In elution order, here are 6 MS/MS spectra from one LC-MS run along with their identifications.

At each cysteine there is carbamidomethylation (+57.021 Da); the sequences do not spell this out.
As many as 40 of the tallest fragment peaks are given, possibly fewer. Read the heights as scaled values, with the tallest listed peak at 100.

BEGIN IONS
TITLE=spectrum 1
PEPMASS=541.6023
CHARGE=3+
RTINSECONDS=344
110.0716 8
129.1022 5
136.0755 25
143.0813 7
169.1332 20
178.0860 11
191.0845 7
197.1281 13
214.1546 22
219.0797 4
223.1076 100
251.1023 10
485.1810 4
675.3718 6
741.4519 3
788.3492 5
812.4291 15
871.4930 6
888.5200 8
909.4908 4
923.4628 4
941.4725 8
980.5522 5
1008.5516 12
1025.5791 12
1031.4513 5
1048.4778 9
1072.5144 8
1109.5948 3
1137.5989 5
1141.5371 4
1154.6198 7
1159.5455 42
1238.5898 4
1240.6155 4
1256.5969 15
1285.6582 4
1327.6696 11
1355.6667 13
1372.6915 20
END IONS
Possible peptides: {"SYSMEHFRWGKPV-(amid)": "99%"}
Calculated monoisotopic mass: 1621.7824 Da | Protein's organism: Mus musculus | Residues whose order the peaks leave open: S1-Y2, R8-K11, P12-V13
Peak annotations: 110.07 immonium H | 136.08 immonium Y | 191.08 internal-SM-CO | 214.15 y2 | 219.08 internal-SM | 223.11 a2 | 251.10 b2 | 485.18 internal-SMEH | 741.45 y6 | 871.49 y7-NH3 | 888.52 y7 | 1008.55 y8-NH3 | 1025.58 y8 | 1137.60 y9-NH3 | 1154.62 y9 | 1285.66 y10 | 1355.67 y11-NH3 | 1372.69 y11

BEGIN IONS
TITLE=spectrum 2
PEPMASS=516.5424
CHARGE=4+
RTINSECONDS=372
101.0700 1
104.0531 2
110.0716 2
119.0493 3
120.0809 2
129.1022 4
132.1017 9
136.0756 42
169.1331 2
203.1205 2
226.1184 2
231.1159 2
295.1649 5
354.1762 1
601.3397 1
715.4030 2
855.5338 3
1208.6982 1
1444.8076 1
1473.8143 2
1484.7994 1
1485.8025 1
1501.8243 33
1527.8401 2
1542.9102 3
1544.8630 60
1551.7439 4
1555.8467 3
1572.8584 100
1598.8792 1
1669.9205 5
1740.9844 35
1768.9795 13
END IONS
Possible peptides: {"LLRKGNYSERVGAGAPVYL": "90%"}
Calculated monoisotopic mass: 2062.1324 Da | Residues whose order the peaks leave open: L1-A13
Peak annotations: 132.10 y1 | 136.08 immonium Y | 226.12 internal-GAP | 295.16 y2 | 1444.81 b13 | 1484.80 b14-NH3 | 1485.80 b14-NH3 M+1 | 1501.82 b14 | 1544.86 a15 | 1572.86 b15 | 1669.92 b16 | 1740.98 a17 | 1768.98 b17

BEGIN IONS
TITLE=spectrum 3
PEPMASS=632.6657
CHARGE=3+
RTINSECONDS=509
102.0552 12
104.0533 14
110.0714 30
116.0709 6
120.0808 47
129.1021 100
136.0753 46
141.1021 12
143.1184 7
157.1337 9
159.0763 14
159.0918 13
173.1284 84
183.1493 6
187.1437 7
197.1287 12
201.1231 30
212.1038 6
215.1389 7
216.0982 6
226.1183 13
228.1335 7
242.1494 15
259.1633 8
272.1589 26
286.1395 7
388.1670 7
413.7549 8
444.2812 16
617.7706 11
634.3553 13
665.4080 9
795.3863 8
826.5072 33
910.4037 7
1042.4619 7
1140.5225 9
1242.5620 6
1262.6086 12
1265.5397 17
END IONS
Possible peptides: {"SLITNKVVMDYENLEK": "90%"}
Calculated monoisotopic mass: 1894.9710 Da | Protein's organism: Mus musculus | Residues whose order the peaks leave open: S1-L2, I3-V7, V8-M9, Y11-K16
Peak annotations: 102.06 immonium E | 104.05 immonium M | 129.10 y1-H2O | 136.08 immonium Y | 173.13 a2 | 201.12 b2 | 795.39 y6 | 910.40 y7 | 1140.52 y9

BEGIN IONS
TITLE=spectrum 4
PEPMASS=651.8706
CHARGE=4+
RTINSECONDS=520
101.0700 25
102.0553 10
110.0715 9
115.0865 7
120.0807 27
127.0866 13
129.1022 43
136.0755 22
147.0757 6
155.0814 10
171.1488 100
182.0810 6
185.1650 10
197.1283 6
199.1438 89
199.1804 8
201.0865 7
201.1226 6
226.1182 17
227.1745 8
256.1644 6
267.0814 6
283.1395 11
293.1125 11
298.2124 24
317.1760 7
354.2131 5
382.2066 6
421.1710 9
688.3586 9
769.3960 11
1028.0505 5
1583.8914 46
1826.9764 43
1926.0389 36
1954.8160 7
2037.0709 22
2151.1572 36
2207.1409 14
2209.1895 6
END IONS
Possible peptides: {"VVVVGPQVNEPHIRVLVTGKTAEY": "90%"}
Calculated monoisotopic mass: 2603.4435 Da | Protein's organism: Mus musculus | Residues whose order the peaks leave open: V4-G5, P6-Q7, N9-E10, P11-E23
Peak annotations: 101.07 immonium Q | 102.06 immonium E | 110.07 immonium H | 127.09 internal-GP-CO | 136.08 immonium Y | 155.08 internal-GP | 171.15 a2 | 182.08 y1 | 199.14 b2 | 201.09 internal-AE | 201.12 internal-VT | 226.12 internal-PQ | 256.16 internal-VVG | 283.14 internal-GPQ | 293.11 y2-H2O | 298.21 b3 | 382.21 internal-VGPQ | 1583.89 y14 | 1826.98 y16 | 1926.04 y17 | 2037.07 y18-NH3 | 2151.16 y19

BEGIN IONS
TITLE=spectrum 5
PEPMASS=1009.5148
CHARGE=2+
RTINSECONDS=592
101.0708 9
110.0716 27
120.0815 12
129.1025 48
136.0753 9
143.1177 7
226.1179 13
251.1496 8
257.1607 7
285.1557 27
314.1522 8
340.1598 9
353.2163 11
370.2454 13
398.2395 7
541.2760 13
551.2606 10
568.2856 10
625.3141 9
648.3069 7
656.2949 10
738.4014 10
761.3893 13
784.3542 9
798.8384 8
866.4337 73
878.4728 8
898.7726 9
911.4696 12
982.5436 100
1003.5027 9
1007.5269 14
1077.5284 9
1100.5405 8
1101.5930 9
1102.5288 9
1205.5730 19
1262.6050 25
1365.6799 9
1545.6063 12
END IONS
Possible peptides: {"GLGGIGMGLGPGGQPIDANHLS": "90%"}
Calculated monoisotopic mass: 2017.0051 Da | Protein's organism: Mus musculus | Residues whose order the peaks leave open: G1-G4, G6-L9, P11-Q14, P15-I16, A18-S22
Peak annotations: 101.07 immonium Q | 110.07 immonium H | 143.12 a2 | 257.16 a4 | 285.16 b4 | 340.16 internal-PGGQ | 370.25 a5 | 398.24 b5 | 541.28 y5 | 568.29 b7-H2O | 625.31 b8-H2O | 648.31 internal-PIDANH | 656.29 y6 | 738.40 b9-H2O | 866.43 y8 | 1205.57 y12 | 1262.61 y13

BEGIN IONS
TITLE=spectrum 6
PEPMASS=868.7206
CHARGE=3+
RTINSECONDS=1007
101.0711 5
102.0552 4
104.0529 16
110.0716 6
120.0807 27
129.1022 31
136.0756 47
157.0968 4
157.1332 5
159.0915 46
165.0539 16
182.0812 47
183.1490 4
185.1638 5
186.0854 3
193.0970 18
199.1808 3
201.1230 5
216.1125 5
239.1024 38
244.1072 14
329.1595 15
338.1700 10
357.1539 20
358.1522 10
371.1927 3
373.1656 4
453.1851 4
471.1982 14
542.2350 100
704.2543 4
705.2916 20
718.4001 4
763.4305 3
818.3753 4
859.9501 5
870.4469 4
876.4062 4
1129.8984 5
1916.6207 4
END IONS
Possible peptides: {"(ac)-AGWNAYIDSLMADGTCQDAAIVGY": "90%"}
Calculated monoisotopic mass: 2603.1308 Da | Protein's organism: Mus musculus | Residues whose order the peaks leave open: A1-W3, D8-I21
Peak annotations: 101.07 immonium Q | 104.05 immonium M | 129.10 internal-VG-CO | 136.08 immonium Y | 157.10 internal-VG | 159.09 immonium W | 182.08 y1 | 186.09 internal-NA | 201.12 internal-SL | 216.11 internal-GW-CO | 239.10 y2 | 244.11 internal-GW | 329.16 a3 | 338.17 y3 | 357.15 b3 | 358.15 internal-GWN | 371.19 internal-DAAI | 453.19 b4-H2O | 471.20 b4 | 542.24 b5 | 705.29 b6 | 818.38 b7

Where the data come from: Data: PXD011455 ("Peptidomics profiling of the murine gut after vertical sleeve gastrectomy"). Sampled organism(s): Mus musculus. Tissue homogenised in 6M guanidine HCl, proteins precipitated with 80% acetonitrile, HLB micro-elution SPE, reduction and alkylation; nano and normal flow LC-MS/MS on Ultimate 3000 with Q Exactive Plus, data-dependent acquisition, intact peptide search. Sample conditions: extract: 80% acetonitrile supernatant, HLB solid phase extraction, reduced and alkylated peptides. The peptides were measured without protease digestion.